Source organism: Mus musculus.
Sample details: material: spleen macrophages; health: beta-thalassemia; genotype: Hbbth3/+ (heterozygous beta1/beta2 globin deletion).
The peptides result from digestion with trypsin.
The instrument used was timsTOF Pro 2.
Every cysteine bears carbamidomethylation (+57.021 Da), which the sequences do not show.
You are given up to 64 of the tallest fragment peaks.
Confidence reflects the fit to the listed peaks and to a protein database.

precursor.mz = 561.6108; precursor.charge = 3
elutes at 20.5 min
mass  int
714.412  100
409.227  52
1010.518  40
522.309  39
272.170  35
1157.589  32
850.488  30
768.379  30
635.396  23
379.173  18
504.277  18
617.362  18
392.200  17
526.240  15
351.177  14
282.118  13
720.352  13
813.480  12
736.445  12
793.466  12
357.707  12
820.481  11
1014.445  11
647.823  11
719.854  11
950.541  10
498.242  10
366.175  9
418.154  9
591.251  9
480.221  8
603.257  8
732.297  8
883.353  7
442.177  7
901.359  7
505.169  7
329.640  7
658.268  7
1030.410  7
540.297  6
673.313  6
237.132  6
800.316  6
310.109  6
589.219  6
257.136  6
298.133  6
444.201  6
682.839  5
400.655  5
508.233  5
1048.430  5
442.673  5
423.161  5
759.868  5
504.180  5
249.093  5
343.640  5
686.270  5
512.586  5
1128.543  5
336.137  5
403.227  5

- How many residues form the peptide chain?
  Length: 15 residues.

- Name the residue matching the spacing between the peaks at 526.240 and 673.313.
  The step is 147.073; phenylalanine (F) has residue mass 147.068 and matches it.

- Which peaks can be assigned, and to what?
  272.170 is y2 +PR, 409.227 is y3 +H, 522.309 is y4 +I, 635.396 is y5 +L, 736.445 is y6 +T, 793.466 is y7 +G, 850.488 is y8 +G, 1010.518 is y9 +C, 1157.589 is y10 +F, 647.823 is y11^2+ +H, 719.854 is y13^2+ +GS, 768.379 is y14^2+ +P, 512.586 is y14^3+, 526.240 is b5, 673.313 is b6 +F, 1048.430 is b10, 392.200 is y3-NH3, 759.868 is y14-NH3^2+, 508.233 is b5-H2O, 1030.410 is b10-H2O, 498.242 is a5, 282.118 is internal-GSH, 379.173 is internal-PGSH, 686.270 is internal-PGSHFC, 720.352 is y13^2+ 13C

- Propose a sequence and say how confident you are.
  #1 FPGSHFCGGTLIHPR (99%)
Likely co-fragmented peptide: NM[Oxidation]QNVEHVPLTLDR, 3+, precursor 561.28. Ions: 403.227 is y3, 504.277 is y4, 603.257 is b5, 617.362 is y5, 714.412 is y6, 732.297 is b6, 813.480 is y7, 950.541 is y8